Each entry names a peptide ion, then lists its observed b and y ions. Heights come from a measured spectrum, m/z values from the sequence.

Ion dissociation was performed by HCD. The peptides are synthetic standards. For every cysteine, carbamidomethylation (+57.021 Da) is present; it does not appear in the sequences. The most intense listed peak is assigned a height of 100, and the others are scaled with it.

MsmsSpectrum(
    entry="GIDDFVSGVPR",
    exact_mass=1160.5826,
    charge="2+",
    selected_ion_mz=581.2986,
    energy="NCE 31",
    mz_values=np.array([171.113, 175.119, 272.172, 286.140, 371.240, 401.167, 428.262, 515.294, 548.235, 614.362, 761.430, 876.457, 991.484]),
    intensity_values=np.array([24, 9, 35, 11, 4, 12, 27, 100, 9, 69, 31, 24, 61]),
    label=["b2+", "y1+", "y2+", "b3+", "y3+", "b4+", "y4+", "y5+", "b5+", "y6+", "y7+", "y8+", "y9+"]
)

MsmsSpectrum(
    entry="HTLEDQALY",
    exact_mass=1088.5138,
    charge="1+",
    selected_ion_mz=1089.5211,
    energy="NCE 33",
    mz_values=np.array([239.114, 295.165, 352.198, 481.241, 596.267, 724.326, 795.363, 908.447]),
    intensity_values=np.array([100, 2, 23, 48, 79, 59, 97, 48]),
    label=["b2+", "y2+", "b3+", "b4+", "b5+", "b6+", "b7+", "b8+"]
)

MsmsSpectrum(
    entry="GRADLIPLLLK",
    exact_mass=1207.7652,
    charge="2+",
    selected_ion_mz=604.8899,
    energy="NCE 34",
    mz_values=np.array([147.113, 214.130, 260.197, 285.167, 313.685, 362.211, 373.281, 400.194, 418.753, 475.295, 486.365, 513.278, 583.418, 626.362, 696.502, 723.415, 836.499, 924.613, 949.583, 995.650, 1062.667]),
    intensity_values=np.array([71, 4, 75, 1, 7, 98, 25, 27, 16, 7, 3, 27, 28, 100, 2, 5, 89, 1, 71, 2, 21]),
    label=["y1+", "b2+", "y2+", "b3+", "b6++", "b7++", "y3+", "b4+", "b8++", "b9++", "y4+", "b5+", "y5+", "b6+", "y6+", "b7+", "b8+", "y8+", "b9+", "y9+", "b10+"]
)

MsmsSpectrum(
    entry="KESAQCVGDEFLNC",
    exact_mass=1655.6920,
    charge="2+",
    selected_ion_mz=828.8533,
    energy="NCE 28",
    mz_values=np.array([179.048, 258.145, 293.091, 345.177, 406.175, 416.214, 488.214, 544.273, 552.735, 553.244, 626.269, 682.811, 704.303, 739.833, 803.372, 854.335, 860.393, 953.403, 975.420, 1104.463, 1113.434, 1241.493, 1251.531, 1364.615, 1478.658]),
    intensity_values=np.array([75, 5, 100, 4, 18, 6, 3, 13, 14, 10, 9, 4, 13, 1, 43, 5, 7, 3, 19, 40, 1, 1, 49, 43, 15]),
    label=["y1+", "b2+", "y2+", "b3+", "y3+", "b4+", "b9++", "b5+", "b10++", "y4+", "b11++", "b12++", "b6+", "b13++", "b7+", "y7+", "b8+", "y8+", "b9+", "b10+", "y9+", "y10+", "b11+", "b12+", "b13+"]
)

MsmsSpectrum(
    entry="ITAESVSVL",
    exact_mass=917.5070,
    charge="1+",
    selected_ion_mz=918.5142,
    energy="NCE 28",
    mz_values=np.array([215.139, 231.170, 286.176, 318.202, 415.219, 417.271, 502.251, 504.303, 601.319, 633.345, 688.351, 704.383, 787.420]),
    intensity_values=np.array([37, 11, 11, 15, 96, 7, 80, 11, 100, 4, 59, 7, 41]),
    label=["b2+", "y2+", "b3+", "y3+", "b4+", "y4+", "b5+", "y5+", "b6+", "y6+", "b7+", "y7+", "b8+"]
)

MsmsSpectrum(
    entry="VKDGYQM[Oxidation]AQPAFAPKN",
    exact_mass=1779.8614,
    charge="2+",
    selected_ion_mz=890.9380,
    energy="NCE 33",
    mz_values=np.array([228.171, 261.156, 343.198, 358.208, 400.219, 429.246, 519.240, 563.282, 567.766, 576.314, 603.285, 647.351, 691.341, 744.404, 838.376, 841.404, 872.462, 909.413, 943.500, 1037.472, 1090.535, 1205.562, 1218.594, 1352.630, 1423.667, 1438.678, 1553.705]),
    intensity_values=np.array([9, 20, 9, 100, 2, 30, 2, 4, 1, 9, 2, 2, 6, 43, 4, 5, 4, 5, 8, 19, 5, 5, 4, 5, 12, 2, 4]),
    label=["b2+", "y2+", "b3+", "y3+", "b4+", "y4+", "b9++", "b5+", "b10++", "y5+", "b11++", "y6+", "b6+", "y7+", "b7+", "y15++", "y8+", "b8+", "y9+", "b9+", "y10+", "b11+", "y11+", "b12+", "b13+", "y13+", "y14+"]
)

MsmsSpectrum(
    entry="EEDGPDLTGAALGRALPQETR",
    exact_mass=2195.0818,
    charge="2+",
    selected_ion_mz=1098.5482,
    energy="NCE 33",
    mz_values=np.array([175.119, 276.167, 630.321, 670.376, 720.900, 743.405, 777.442, 814.442, 834.955, 883.481, 911.992, 969.506, 1034.027, 1566.776, 1920.930]),
    intensity_values=np.array([5, 11, 7, 2, 2, 2, 44, 4, 2, 2, 100, 8, 5, 2, 2]),
    label=["y1+", "y2+", "y5+", "y13++", "y14++", "y6+", "y15++", "y7+", "y16++", "y17++", "y18++", "y19++", "y20++", "b16+", "b19+"]
)

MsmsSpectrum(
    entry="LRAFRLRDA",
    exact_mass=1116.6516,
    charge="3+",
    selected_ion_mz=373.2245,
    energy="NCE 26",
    mz_values=np.array([205.082, 237.637, 270.192, 322.703, 341.230, 361.183, 389.222, 424.741, 457.296, 474.267, 488.298]),
    intensity_values=np.array([10, 6, 23, 42, 19, 29, 39, 100, 13, 74, 23]),
    label=["y2+", "y4++", "b2+", "b5++", "b3+", "y3+", "y6++", "y7++", "b7++", "y4+", "b4+"]
)

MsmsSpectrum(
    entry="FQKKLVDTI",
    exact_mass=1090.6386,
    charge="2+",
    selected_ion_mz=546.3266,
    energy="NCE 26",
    mz_values=np.array([132.102, 233.150, 276.134, 348.177, 372.742, 404.229, 430.255, 447.245, 472.792, 480.779, 532.324, 560.329, 645.408, 688.424, 744.477, 816.519, 859.504, 944.578, 960.551]),
    intensity_values=np.array([18, 56, 76, 13, 6, 4, 35, 2, 25, 86, 8, 3, 17, 23, 47, 100, 46, 5, 14]),
    label=["y1+", "y2+", "b2+", "y3+", "b6++", "b3+", "b7++", "y4+", "y8++", "b8++", "b4+", "y5+", "b5+", "y6+", "b6+", "y7+", "b7+", "y8+", "b8+"]
)

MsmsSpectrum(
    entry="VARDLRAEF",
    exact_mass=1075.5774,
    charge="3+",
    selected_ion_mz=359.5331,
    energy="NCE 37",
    mz_values=np.array([166.086, 171.113, 221.624, 327.214, 356.217, 391.735, 453.743, 456.257, 489.262, 522.267, 555.325, 635.351, 750.378]),
    intensity_values=np.array([67, 7, 2, 7, 73, 9, 8, 36, 100, 10, 9, 33, 25]),
    label=["y1+", "b2+", "b4++", "b3+", "b6++", "b7++", "y7++", "b8++", "y8++", "y4+", "b5+", "y5+", "y6+"]
)

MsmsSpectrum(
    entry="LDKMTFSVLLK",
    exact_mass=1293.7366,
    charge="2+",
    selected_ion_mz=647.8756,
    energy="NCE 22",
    mz_values=np.array([147.113, 229.118, 260.197, 357.213, 373.281, 472.349, 488.254, 518.281, 533.820, 559.381, 589.301, 591.334, 706.450, 736.370, 807.497, 823.402, 922.470, 938.538, 1035.554, 1148.638]),
    intensity_values=np.array([12, 5, 9, 21, 6, 3, 22, 4, 100, 8, 8, 28, 17, 5, 47, 1, 6, 54, 10, 10]),
    label=["y1+", "b2+", "y2+", "b3+", "y3+", "y4+", "b4+", "b9++", "y9++", "y5+", "b5+", "y10++", "y6+", "b6+", "y7+", "b7+", "b8+", "y8+", "b9+", "b10+"]
)

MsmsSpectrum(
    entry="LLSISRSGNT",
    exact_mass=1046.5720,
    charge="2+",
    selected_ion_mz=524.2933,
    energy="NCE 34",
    mz_values=np.array([120.066, 227.175, 314.207, 534.263, 621.295, 670.425, 734.379, 814.478, 934.495]),
    intensity_values=np.array([72, 11, 12, 13, 93, 7, 100, 9, 67]),
    label=["y1+", "b2+", "b3+", "y5+", "y6+", "b6+", "y7+", "b8+", "y9+"]
)

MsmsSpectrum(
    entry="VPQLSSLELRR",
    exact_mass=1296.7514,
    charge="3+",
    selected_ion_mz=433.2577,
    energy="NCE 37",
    mz_values=np.array([175.119, 197.128, 222.656, 287.177, 331.220, 343.719, 387.235, 430.751, 444.304, 487.293, 525.303, 551.322, 573.347, 599.849, 773.463, 860.495, 973.579]),
    intensity_values=np.array([48, 22, 29, 2, 3, 5, 12, 50, 10, 100, 2, 84, 5, 21, 4, 9, 3]),
    label=["y1+", "b2+", "y3++", "y4++", "y2+", "y5++", "y6++", "y7++", "y3+", "y8++", "b5+", "y9++", "y4+", "y10++", "y6+", "y7+", "y8+"]
)